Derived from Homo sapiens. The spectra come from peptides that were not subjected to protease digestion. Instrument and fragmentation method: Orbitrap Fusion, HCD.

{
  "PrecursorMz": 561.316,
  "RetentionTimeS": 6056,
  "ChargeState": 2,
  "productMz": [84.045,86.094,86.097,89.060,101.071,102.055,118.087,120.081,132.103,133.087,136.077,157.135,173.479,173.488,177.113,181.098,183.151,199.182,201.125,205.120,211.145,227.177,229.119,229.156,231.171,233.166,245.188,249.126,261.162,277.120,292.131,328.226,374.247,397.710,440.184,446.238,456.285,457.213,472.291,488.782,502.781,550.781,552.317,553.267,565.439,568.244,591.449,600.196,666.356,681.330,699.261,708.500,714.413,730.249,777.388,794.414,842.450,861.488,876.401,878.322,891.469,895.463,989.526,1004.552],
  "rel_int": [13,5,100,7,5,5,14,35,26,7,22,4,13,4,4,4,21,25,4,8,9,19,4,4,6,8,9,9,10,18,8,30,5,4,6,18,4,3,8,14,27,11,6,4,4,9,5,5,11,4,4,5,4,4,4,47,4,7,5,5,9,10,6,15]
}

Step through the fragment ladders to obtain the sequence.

The precursor has m/z 561.316 and charge 2+, which gives a neutral mass of 1120.617 Da.

Take water plus a proton (19.018) as the start and read the y series from the C-terminus:
y1 118.087: +99.069 = V
y2 231.171: +113.084 = L/I
y3 328.226: +97.055 = P
y4 456.285: +128.059 = Q
y? 895.463: +439.178 = residues left unassigned
Step from the final y ion to the whole peptide (MH+): 226.16 = maybe L/I + L/I

Starting from a proton (1.007), the b series reads from the N-terminus:
b2 227.177: +226.170 = maybe L/I + L/I
b3 374.247: +147.070 = F
b5 666.356: +292.109 = a gap (could be E + Y, in either order)
b6 794.414: +128.058 = Q
b7 891.469: +97.055 = P
b8 1004.552: +113.083 = L/I
From the end of the b ladder to the whole peptide (MH+, less water): 99.06 = V

The steps fix <gap 226.170>F<gap 292.109>QPLV, where a mass stands for residues that they leave open. Any L could be I.

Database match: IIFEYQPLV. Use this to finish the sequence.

226.170 = II (calculated 226.168)
292.109 = EY (calculated 292.106)
The peptide's calculated mass is 1120.617 Da.

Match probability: 99%
Peak identities:
imm. E-H2O	84.045
imm. L/I	86.097
imm. Q	101.071
imm. E	102.055
y1	118.087
imm. F	120.081
imm. Y	136.077
internal PL-CO	183.151
a2	199.182
internal PL	211.145
b2	227.177
y2	231.171
internal IF-CO	233.166
internal FE-CO	249.126
internal IF	261.162
internal FE	277.120
internal YQ	292.131
y3	328.226
b3	374.247
internal FEY	440.184
y4	456.285
parent-H2O++	552.317
internal IFEY	553.267
internal FEYQ	568.244
b5	666.356
b6-NH3	777.388
b6	794.414
b7	891.469
y7	895.463
b8	1004.552